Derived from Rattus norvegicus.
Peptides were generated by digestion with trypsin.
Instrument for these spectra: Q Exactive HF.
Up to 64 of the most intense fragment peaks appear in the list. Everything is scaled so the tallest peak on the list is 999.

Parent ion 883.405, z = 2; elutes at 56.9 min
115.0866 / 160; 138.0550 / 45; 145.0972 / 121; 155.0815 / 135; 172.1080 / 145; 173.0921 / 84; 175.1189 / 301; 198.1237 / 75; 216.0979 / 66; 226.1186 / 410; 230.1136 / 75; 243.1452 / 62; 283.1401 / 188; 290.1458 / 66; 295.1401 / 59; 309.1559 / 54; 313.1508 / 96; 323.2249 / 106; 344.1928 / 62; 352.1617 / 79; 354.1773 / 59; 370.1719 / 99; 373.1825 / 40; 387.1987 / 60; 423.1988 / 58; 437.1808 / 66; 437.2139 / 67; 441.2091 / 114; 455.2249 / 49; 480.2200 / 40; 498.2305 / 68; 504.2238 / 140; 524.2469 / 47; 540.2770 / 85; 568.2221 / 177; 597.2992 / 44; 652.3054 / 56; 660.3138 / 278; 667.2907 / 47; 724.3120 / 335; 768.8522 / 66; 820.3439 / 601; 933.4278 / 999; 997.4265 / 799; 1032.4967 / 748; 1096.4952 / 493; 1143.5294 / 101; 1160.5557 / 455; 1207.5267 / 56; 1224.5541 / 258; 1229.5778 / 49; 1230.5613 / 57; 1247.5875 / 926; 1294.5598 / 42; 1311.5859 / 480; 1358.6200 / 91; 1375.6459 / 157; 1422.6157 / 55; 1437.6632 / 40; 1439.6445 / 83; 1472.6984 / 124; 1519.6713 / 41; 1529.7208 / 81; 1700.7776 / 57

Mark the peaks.
175.1189 y1+ +R | 290.1458 y2+ +D | 437.1808 y3+ +M(ox) | 568.2221 y4+ +M | 667.2907 y5+ +V | 724.3120 y6+ +G | 997.4265 y8+ +LC(cam) | 1096.4952 y9+ +V | 1224.5541 y10+ +Q | 1311.5859 y11+ +S | 1439.6445 y12+ +Q | 768.8522 y13++ +P | 173.0921 b2+ +TA | 230.1136 b3+ +G | 455.2249 b5+ +PQ | 373.1825 y3-CH4SO+ | 504.2238 y4-CH4SO+ | 660.3138 y6-CH4SO+ | 820.3439 y7-CH4SO+ | 933.4278 y8-CH4SO+ | 1032.4967 y9-CH4SO+ | 1160.5557 y10-CH4SO+ | 1207.5267 y10-NH3+ | 1247.5875 y11-CH4SO+ | 1294.5598 y11-NH3+ | 1375.6459 y12-CH4SO+ | 1422.6157 y12-NH3+ | 1472.6984 y13-CH4SO+ | 1519.6713 y13-NH3+ | 1529.7208 y14-CH4SO+ | 155.0815 b2-H2O+ | 309.1559 b4-H2O+ | 437.2139 b5-H2O+ | 524.2469 b6-H2O+ | 652.3054 b7-H2O+ | 145.0972 a2+ | 226.1186 int(AGP) | 283.1401 int(GPQ) | 295.1401 int(PQS-H2O) | 313.1508 int(PQS) | 354.1773 int(AGPQ) | 370.1719 int(GPQS) | 441.2091 int(PQSQ) | 540.2770 int(PQSQV)

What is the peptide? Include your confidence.
TAGPQSQVLC(cam)GVMM(ox)DR
Confidence in the match: probable

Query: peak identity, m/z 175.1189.
At m/z 175.1189: y1+, corresponding to the last residue (R), charge 1+.

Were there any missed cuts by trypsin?
No site was missed.

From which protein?
Alpha-adducin (Add1, Q63028), residues 516 to 531.

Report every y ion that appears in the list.
y1, y2, y3, y4, y5, y6, y8, y9, y10, y11, y12 and y13.